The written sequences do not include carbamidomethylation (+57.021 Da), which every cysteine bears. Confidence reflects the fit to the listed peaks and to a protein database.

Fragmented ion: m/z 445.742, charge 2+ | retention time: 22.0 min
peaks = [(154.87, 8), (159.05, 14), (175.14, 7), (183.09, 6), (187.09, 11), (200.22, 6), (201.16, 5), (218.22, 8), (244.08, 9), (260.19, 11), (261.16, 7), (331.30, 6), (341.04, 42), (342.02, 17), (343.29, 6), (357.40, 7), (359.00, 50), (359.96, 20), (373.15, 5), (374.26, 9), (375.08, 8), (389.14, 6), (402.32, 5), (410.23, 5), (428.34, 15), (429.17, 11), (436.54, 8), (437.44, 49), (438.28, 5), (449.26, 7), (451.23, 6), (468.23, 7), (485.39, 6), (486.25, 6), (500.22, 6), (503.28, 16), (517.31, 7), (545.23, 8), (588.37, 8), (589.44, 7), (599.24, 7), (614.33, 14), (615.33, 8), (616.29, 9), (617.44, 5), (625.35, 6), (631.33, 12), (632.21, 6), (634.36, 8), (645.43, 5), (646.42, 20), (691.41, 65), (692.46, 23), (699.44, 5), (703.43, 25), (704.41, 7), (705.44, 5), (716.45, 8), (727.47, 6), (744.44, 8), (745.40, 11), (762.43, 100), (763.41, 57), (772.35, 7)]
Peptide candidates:
1. KAGMENLK: 99%
Modified residues: none; Elemental formula: C37H67N11O12S; Monoisotopic mass: 889.4691 Da; Matched intensity: 42%; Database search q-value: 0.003; Observed mass: 889.469 Da; Stretches of unproven order: L7-K8
Annotated peaks: y7 = 762.43, y6 = 691.41, y7 13C = 763.41, y6 13C = 692.46, y4 = 503.28, b6-NH3 = 614.33, b6 = 631.33, y7-NH3 = 745.40, y2 = 260.19, y3 = 374.26, y5-H2O = 616.29, y5 = 634.36, b5 = 517.31, b2 = 200.22, b5-NH3 = 500.22, y4-H2O = 485.39, b2-NH3 = 183.09, b6 13C = 632.21

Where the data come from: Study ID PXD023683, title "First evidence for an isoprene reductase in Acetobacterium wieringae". Experimental condition: organism: enrichment culture (Acetobacterium wieringae and Comamonas sp.); material: cells; medium: H2/bicarbonate minimal medium; treatment: isoprene; time: 10 days. Peptides were generated by digestion with trypsin. Instrument and fragmentation method: Orbitrap Fusion Lumos, HCD. Expect fragment mass errors of up to 0.5 m/z.